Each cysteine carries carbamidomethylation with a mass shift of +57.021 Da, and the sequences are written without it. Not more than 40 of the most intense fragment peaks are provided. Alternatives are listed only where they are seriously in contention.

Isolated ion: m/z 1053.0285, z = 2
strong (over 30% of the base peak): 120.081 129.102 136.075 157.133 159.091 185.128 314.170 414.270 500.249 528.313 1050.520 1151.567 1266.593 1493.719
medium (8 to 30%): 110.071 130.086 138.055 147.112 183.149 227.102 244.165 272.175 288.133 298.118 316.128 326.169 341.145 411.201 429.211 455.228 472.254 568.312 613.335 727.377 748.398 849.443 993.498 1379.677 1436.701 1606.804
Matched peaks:
| m/z | ion |
|---|---|
| 147.112 | y1 +K |
| 414.270 | y4 +PGL |
| 528.313 | y5 +N |
| 748.398 | y7 +GY |
| 185.128 | b2 +AL |
| 314.170 | b3 +E |
| 500.249 | b4 +W |
| 613.335 | b5 +L |
| 129.102 | y1-H2O |
| 130.086 | y1-NH3 |
| 157.133 | a2 |
| 472.254 | a4 |
| 288.133 | internal-EW-CO |
| 298.118 | internal-EW-H2O |
| 316.128 | internal-EW |
| 411.201 | internal-LEW-H2O |
| 429.211 | internal-LEW |
| 136.075 | immonium Y |
| 159.091 | immonium W |
Candidate: ALEWLGSVDSGGNAGYNPGLK
How sure: high, 90%
Could also be: none in contention
Modified residues: none
Monoisotopic mass: 2104.0225 Da
Precursor error: +9.5 ppm
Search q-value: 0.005
Precursor neutral mass: 2104.042 Da
Stretches of unproven order: A1-L2, G6-A14, G15-Y16, P18-L20

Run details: Proteins were cut into peptides with trypsin. The mass spectrometer was Q Exactive HF-X.